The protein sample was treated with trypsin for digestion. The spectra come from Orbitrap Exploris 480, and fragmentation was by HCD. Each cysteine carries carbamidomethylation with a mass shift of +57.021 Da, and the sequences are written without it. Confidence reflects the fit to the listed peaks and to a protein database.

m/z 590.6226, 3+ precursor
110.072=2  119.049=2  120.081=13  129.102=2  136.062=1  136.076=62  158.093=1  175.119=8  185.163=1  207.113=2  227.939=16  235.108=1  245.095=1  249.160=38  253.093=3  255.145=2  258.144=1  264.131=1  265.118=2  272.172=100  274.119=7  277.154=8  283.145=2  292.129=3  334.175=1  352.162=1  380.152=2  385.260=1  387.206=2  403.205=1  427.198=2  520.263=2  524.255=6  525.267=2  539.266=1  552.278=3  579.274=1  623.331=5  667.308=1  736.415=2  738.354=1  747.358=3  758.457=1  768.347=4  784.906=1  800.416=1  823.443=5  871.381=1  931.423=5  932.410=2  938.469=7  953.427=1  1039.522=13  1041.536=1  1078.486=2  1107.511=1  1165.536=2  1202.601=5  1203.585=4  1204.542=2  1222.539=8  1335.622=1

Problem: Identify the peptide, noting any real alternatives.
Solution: YLGSFYTDSLVHDPR (99%)

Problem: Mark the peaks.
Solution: 110.072 = immonium H, 120.081 = immonium F, 136.076 = immonium Y, 158.093 = y1-NH3, 175.119 = y1, 207.113 = internal-SF-CO, 235.108 = internal-SF, 249.160 = a2, 253.093 = internal-HD, 255.145 = y2-NH3, 258.144 = internal-LGS, 265.118 = internal-YT, 272.172 = y2, 274.119 = internal-GSF-H2O, 277.154 = b2, 292.129 = internal-GSF, 334.175 = b3, 352.162 = internal-VHD, 387.206 = y3, 403.205 = b4-H2O, 520.263 = y9 2+, 524.255 = y4, 623.331 = y5, 736.415 = y6, 738.354 = y13-H2O 2+, 747.358 = y13 2+, 823.443 = y7, 938.469 = y8, 1039.522 = y9, 1202.601 = y10